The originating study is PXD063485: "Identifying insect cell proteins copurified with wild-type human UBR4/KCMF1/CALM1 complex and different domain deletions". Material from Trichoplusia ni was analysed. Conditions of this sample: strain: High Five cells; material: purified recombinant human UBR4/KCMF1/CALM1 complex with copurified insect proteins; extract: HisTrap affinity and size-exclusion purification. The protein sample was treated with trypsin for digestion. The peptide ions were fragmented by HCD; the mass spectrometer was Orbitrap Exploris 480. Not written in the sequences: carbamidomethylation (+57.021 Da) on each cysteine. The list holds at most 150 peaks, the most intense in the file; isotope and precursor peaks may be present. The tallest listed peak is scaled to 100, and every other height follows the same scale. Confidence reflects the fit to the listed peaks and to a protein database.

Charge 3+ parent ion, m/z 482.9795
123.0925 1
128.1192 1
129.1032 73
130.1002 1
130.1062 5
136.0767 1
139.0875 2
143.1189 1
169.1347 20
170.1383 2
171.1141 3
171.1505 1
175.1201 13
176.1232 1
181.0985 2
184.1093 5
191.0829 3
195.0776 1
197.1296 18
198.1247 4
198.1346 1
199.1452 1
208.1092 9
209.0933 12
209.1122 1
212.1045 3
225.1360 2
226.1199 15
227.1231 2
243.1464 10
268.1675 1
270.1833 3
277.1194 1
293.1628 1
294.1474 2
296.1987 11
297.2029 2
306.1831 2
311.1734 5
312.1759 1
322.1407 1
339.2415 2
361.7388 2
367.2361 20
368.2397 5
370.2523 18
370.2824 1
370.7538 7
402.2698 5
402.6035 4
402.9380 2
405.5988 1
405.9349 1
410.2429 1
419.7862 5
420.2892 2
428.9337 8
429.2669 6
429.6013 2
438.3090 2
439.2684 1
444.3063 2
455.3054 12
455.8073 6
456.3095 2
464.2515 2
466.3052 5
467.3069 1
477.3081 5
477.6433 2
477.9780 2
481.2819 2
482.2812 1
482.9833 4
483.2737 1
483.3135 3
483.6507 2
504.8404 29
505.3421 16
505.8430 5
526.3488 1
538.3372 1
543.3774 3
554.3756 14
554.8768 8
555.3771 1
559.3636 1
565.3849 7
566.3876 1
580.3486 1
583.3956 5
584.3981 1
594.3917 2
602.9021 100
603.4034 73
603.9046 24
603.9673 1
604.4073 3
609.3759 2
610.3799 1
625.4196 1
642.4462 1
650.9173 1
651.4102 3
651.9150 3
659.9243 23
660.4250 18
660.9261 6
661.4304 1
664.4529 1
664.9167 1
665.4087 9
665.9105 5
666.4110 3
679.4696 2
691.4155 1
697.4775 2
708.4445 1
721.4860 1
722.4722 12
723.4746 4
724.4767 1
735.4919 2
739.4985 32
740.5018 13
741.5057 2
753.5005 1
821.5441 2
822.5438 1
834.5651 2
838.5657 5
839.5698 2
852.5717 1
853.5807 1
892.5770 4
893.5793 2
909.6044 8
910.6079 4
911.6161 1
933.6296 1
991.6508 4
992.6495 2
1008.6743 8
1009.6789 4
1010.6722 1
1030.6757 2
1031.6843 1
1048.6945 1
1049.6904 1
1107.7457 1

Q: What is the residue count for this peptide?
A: 13 residues in total.

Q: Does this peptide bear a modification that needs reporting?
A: No, nothing to report.

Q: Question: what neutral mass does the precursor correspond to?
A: The neutral mass is 1445.917 Da, from (m/z − 1.00728) × 3.

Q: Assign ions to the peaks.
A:
  175.12 y1
  444.31 y3
  543.38 y4
  642.45 y5
  739.50 y6
  370.25 y6++
  838.57 y7
  419.79 y7++
  909.60 y8
  455.31 y8++
  1008.67 y9
  504.84 y9++
  1107.75 y10
  554.38 y10++
  602.90 y11++
  402.27 y11+++
  659.92 y12++
  243.15 b2
  439.27 b4
  538.34 b5
  609.38 b6
  708.44 b7
  526.35 y4-NH3
  625.42 y5-NH3
  722.47 y6-NH3
  361.74 y6-NH3++
  821.54 y7-NH3
  892.58 y8-NH3
  991.65 y9-NH3
  594.39 y11-NH3++
  651.41 y12-NH3++
  225.14 b2-H2O
  226.12 b2-NH3
  691.42 b7-NH3
  477.31 p-NH3+++
  482.98 p+++
  143.12 int. VA-CO
  169.13 int. PV-CO
  171.11 int. VA
  171.15 int. VV-CO
  184.11 int. NP-CO
  197.13 int. PV
  199.15 int. VV
  212.10 int. NP
  268.17 int. AVP
  270.18 int. VVA
  296.20 int. PVV
  311.17 int. NPV
  367.24 int. PVVA
  410.24 int. NPVV
  466.31 int. PVVAV
  565.38 int. PVVLR
  170.14 int. PV-CO 13C
  176.12 y1 13C
  198.13 int. PV 13C
  227.12 b2-NH3 13C
  297.20 int. PVV 13C
  312.18 int. NPV 13C
  368.24 int. PVVA 13C
  370.75 y6++ 13C
  402.60 y11+++ 13C
  402.94 y11+++ 13C2
  420.29 y7++ 13C
  455.81 y8++ 13C
  456.31 y8++ 13C2
  467.31 int. PVVAV 13C
  477.64 p-NH3+++ 13C
  477.98 p-NH3+++ 13C2
  483.31 p+++ 13C
  483.65 p+++ 13C2
  505.34 y9++ 13C
  505.84 y9++ 13C2
  554.88 y10++ 13C
  555.38 y10++ 13C2
  566.39 int. PVVLR 13C
  603.40 y11++ 13C
  603.90 y11++ 13C2
  604.41 y11++ 13C3
  610.38 b6 13C
  651.92 y12-NH3++ 13C
  660.43 y12++ 13C
  660.93 y12++ 13C2
  661.43 y12++ 13C3
  723.47 y6-NH3 13C
  724.48 y6-NH3 13C2
  740.50 y6 13C
  741.51 y6 13C2
  822.54 y7-NH3 13C
  839.57 y7 13C
  893.58 y8-NH3 13C
  910.61 y8 13C
  911.62 y8 13C2
  992.65 y9-NH3 13C
  1009.68 y9 13C

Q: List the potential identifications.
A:
1. KNPVVAVPVVLRR: 99%